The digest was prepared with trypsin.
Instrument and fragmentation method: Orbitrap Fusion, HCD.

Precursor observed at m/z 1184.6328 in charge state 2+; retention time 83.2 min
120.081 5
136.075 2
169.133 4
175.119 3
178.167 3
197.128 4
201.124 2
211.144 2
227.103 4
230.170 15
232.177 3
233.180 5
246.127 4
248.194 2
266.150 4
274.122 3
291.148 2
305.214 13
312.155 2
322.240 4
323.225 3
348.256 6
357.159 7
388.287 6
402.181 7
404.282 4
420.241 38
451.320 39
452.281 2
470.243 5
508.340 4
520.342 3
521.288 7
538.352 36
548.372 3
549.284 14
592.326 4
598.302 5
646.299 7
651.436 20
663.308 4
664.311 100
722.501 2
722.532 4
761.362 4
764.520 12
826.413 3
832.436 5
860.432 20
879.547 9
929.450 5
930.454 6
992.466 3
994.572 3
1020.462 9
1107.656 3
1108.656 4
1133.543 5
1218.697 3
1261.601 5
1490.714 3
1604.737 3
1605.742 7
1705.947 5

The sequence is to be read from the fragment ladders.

The precursor at m/z 1184.6328, charge 2+, has a neutral mass of 2367.251 Da.

Reading from the C-terminal end, the y series starts at water plus a proton (19.018):
y1 451.320: +432.302 = K(+304.21)
y2 538.352: +87.032 = S
y3 651.436: +113.084 = L/I
y4 764.520: +113.084 = L/I
y5 879.547: +115.027 = D
y6 994.572: +115.025 = D
y7 1107.656: +113.084 = L/I
How far from the last y ion to MH+? 1260.60 = a gap of unknown composition

b ladder, read from the N-terminal end, beginning with a proton (1.007):
b1 420.241: +419.234 = D with the terminal +304.21
b2 549.284: +129.043 = E
b3 664.311: +115.027 = D
b4 761.362: +97.051 = P
b5 860.432: +99.070 = V
b6 1020.462: +160.030 = C(+57.02)
b7 1133.543: +113.081 = L/I
b8 1261.601: +128.058 = Q
b(n) 1604.737: +343.136 = a gap of unknown composition

The match is [+304.2071]-DEDPVC[+57.0215]LQLDDILSK[+304.2071] (calculated mass 2367.249 Da). Note that the steps do not separate L from I.

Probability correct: 99%
Assignments:
- y1, 451.320
- y2, 538.352
- y3, 651.436
- y4, 764.520
- y5, 879.547
- y6, 994.572
- y7, 1107.656
- b1, 420.241
- b2, 549.284
- b3, 664.311
- b4, 761.362
- b5, 860.432
- b6, 1020.462
- b7, 1133.543
- b8, 1261.601
- b11, 1604.737
- y2-H2O, 520.342
- y8-NH3, 1218.697
- b3-H2O, 646.299
- a2, 521.288
- a5, 832.436
- a6, 992.466
- internal PV-CO, 169.133
- internal PV, 197.128
- internal LS, 201.124
- internal C[+57.0215]L-CO, 246.127
- internal C[+57.0215]L, 274.122
- internal DPV, 312.155
- internal PVC[+57.0215], 357.159
- internal C[+57.0215]LQ, 402.181
- internal PVC[+57.0215]L, 470.243
- internal PVC[+57.0215]LQ, 598.302
- cleaved tag, 305.214